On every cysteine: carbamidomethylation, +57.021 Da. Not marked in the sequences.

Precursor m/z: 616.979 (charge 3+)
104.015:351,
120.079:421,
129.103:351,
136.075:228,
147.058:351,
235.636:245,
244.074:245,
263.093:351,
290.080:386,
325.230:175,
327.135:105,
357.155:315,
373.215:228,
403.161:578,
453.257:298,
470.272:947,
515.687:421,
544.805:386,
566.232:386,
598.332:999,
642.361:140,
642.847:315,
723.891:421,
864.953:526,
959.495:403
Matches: none found
Measured neutral mass: 1847.915 Da

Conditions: For digestion, trypsin was used. How were the ions fragmented? By HCD.